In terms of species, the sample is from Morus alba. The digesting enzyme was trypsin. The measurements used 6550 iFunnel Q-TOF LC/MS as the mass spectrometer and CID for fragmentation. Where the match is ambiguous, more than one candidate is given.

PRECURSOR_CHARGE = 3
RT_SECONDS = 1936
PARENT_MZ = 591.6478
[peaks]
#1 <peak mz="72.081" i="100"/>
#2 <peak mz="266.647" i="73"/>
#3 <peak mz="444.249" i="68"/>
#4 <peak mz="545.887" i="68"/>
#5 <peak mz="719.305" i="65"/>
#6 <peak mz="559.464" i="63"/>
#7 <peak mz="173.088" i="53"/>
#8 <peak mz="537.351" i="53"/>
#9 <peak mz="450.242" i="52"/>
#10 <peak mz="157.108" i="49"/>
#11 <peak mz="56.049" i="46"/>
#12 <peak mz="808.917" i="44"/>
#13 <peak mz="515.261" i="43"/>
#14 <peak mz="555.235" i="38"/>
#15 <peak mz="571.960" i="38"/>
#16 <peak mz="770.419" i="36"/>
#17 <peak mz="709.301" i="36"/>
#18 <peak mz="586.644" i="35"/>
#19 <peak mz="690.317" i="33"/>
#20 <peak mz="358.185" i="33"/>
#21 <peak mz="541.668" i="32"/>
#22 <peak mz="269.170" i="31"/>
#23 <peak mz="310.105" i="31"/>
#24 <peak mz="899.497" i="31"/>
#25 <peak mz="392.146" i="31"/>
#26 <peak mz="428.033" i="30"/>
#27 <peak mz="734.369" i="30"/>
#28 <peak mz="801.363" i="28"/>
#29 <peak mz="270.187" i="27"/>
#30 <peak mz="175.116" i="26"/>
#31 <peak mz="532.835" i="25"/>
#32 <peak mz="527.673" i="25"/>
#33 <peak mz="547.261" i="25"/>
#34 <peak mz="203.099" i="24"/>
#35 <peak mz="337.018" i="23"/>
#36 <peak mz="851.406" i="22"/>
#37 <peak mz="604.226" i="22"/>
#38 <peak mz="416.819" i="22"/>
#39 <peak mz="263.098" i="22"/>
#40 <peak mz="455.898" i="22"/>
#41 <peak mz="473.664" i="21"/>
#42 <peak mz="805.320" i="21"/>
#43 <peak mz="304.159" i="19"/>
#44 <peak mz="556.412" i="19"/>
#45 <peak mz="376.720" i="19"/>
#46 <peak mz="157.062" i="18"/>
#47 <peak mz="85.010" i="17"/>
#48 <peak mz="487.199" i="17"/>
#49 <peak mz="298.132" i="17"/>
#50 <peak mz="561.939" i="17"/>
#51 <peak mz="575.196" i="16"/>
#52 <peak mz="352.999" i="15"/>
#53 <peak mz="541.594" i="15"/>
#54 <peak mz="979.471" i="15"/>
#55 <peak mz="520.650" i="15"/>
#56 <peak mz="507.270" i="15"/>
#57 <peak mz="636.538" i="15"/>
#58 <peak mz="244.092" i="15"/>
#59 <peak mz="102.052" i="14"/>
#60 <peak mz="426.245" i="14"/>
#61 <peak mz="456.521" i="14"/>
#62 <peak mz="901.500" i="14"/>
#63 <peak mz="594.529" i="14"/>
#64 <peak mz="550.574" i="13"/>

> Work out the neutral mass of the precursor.
A neutral mass of 1771.922 Da follows from (m/z − 1.00728) × 3.

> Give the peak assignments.
72.081 immonium V | 266.647 y4 2+ | 444.249 b4 | 450.242 b8 2+ | 808.917 y14 2+ | 515.261 y4-NH3 | 270.187 b2 | 175.116 y1 | 376.720 b7-H2O 2+ | 507.270 b9 2+

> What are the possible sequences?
{"RLSSINVENVESNRR": 0.98}

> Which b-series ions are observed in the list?
b2, b4, b8 and b9.

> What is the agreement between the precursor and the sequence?
Computed m/z 591.6502, giving -4.1 ppm error.

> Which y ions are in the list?
y1, y4 and y14.

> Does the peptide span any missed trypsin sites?
2 left uncut: after R1 and R14.